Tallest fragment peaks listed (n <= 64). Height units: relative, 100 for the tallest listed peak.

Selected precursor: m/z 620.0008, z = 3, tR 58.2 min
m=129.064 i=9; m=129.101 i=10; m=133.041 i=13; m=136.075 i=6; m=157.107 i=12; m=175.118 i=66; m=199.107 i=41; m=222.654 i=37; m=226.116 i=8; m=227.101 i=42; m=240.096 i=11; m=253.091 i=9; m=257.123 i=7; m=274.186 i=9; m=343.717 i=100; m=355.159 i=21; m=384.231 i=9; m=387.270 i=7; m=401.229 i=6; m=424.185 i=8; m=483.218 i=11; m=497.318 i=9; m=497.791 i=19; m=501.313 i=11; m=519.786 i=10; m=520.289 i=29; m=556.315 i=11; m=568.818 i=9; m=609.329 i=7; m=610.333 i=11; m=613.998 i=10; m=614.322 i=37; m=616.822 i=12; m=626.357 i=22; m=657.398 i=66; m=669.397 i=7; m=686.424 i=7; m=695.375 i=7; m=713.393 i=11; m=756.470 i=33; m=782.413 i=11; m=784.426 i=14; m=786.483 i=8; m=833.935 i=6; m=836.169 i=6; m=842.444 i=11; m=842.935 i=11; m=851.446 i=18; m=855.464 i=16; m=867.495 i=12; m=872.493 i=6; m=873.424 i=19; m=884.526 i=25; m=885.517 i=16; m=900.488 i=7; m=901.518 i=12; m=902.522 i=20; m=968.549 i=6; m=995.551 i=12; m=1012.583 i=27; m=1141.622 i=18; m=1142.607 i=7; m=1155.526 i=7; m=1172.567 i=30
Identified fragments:
y1 +R 175.118
y3^2+ +LR 222.654
y5 +LE 686.424
y5^2+ 343.717
y6^2+ +D 401.229
y7 +A 872.493
y10^2+ +SC(cam)L 616.822
y14^2+ 851.446
b3 +RQV 384.231
b4 +L 497.318
b5 +E 626.357
b6 +S 713.393
b7 +C(cam) 873.424
b10 +LAD 1172.567
b14^2+ 842.444
y1-H2O 157.107
y4-NH3 556.315
y5-NH3 669.397
y6-NH3 784.426
y7-NH3 855.464
y8-NH3 968.549
y14-NH3^2+ 842.935
b5-NH3 609.329
b6-H2O 695.375
b10-NH3 1155.526
b14-NH3^2+ 833.935
precursor-H2O^3+ 613.998
precursor-NH3^3+ 614.322
imm(C(cam)) 133.041
Likeliest peptide: RQVLESC(cam)LADLELRR
Confidence: confident
Monoisotopic mass: 1856.9891 Da; Share of listed intensity explained: 48%; Bonds covered: 11 of 14; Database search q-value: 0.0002; Source protein: CBS domain-containing protein (NITMOv2_1283, A0A0K2G9R5); Species: Nitrospira moscoviensis; Measured neutral mass: 1856.981 Da

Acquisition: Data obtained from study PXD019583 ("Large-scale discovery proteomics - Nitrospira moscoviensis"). Sample: Nitrospira moscoviensis. Sample conditions: run type: fraction series; strain: M-1; genome: NZ_CP011801.1; material: cells; medium: NOB mineral salts medium with nitrite; setting: membrane bioreactor, steady state; extract: soluble protein fraction, high pH reversed-phase fractionated; fraction: high pH fraction 5. The proteins had been digested by trypsin. Acquisition was done on Q Exactive.